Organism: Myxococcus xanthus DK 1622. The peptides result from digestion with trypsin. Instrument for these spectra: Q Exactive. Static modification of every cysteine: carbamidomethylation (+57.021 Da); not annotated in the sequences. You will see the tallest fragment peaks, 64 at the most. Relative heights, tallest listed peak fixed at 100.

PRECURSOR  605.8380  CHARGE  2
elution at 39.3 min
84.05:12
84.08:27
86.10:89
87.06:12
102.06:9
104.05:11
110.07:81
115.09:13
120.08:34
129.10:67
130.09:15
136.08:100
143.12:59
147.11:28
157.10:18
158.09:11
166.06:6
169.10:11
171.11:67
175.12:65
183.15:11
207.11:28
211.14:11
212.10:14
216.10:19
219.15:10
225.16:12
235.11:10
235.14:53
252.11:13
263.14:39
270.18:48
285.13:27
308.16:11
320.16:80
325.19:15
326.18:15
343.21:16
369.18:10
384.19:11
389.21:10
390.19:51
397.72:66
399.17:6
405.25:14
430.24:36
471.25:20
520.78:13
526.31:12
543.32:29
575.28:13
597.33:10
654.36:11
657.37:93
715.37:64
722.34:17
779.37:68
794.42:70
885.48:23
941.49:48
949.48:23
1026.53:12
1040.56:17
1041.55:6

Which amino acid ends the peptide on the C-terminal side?
R, that is, arginine.

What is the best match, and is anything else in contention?
GIVFHNISPAR (99%)

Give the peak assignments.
{"imm(L/I)": 86.10, "imm(N)": 87.06, "imm(H)": 110.07, "imm(F)": 120.08, "a2": 143.12, "y1-NH3": 158.09, "int. PA": 169.10, "b2": 171.11, "y1": 175.12, "int. HN": 252.11, "b3": 270.18, "int. FH": 285.13, "y3-NH3": 326.18, "y3": 343.21, "y7²⁺": 397.72, "int. FHN": 399.17, "y4": 430.24, "y8²⁺": 471.25, "y9²⁺": 520.78, "y5": 543.32, "p-NH3²⁺": 597.33, "y6": 657.37, "y7": 794.42, "y8": 941.49, "y9": 1040.56}

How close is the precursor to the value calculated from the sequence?
Error in ppm: -0.3 (calculated m/z 605.8382).